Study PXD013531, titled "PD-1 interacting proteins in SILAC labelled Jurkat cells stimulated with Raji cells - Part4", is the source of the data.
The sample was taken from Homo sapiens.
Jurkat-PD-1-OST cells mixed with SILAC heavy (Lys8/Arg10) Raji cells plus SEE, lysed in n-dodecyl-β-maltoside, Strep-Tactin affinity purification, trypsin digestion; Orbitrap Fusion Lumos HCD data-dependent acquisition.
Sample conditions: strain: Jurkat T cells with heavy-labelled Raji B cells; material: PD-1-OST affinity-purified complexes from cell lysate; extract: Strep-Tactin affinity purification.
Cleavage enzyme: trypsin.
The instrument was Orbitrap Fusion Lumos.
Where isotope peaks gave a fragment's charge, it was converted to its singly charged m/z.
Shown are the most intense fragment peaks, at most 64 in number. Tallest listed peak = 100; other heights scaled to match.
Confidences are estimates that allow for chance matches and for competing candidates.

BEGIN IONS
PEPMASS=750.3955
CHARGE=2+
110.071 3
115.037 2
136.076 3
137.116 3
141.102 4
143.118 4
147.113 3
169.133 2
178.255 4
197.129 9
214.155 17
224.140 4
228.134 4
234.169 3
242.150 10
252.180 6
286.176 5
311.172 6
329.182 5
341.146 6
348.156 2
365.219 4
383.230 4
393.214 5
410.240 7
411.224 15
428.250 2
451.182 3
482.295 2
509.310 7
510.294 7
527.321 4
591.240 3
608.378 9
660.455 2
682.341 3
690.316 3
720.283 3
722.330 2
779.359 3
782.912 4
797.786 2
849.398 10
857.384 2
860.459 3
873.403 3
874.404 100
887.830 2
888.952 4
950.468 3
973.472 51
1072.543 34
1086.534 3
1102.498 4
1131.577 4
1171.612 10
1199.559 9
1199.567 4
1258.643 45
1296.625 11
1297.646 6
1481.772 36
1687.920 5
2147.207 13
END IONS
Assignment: QLSVVVPSYNEEK(+8.01)
Match probability: 0.99
Mods: a heavy SILAC label on K13
Theoretical neutral mass: 1498.7759 Da
Precursor mass error: +0.4 ppm
Bond coverage: 6 of 12
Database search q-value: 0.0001
Protein: Dolichyl-phosphate beta-glucosyltransferase (ALG5, Q9Y673)
Residues: 66-78
Organism: Homo sapiens
Neutral mass: 1498.776 Da
Residues whose order the peaks leave open: Q1-L2, P7-S8, Y9-K13
Explained peaks: 136.08 -> imm(Y) | 137.12 -> y1-H2O | 169.13 -> internal VP-CO | 197.13 -> internal VP | 214.16 -> a2 | 224.14 -> b2-H2O | 242.15 -> b2 | 286.18 -> internal SVV | 311.17 -> b3-H2O | 329.18 -> b3 | 348.16 -> internal PSY | 383.23 -> internal VVPS | 410.24 -> b4-H2O | 411.22 -> b4-NH3 | 428.25 -> b4 | 509.31 -> b5-H2O | 510.29 -> b5-NH3 | 527.32 -> b5 | 591.24 -> internal PSYNE | 608.38 -> b6-H2O | 690.32 -> y5 | 720.28 -> internal PSYNEE | 857.38 -> y7-NH3 | 874.40 -> y7 | 973.47 -> y8 | 1072.54 -> y9 | 1171.61 -> y10 | 1258.64 -> y11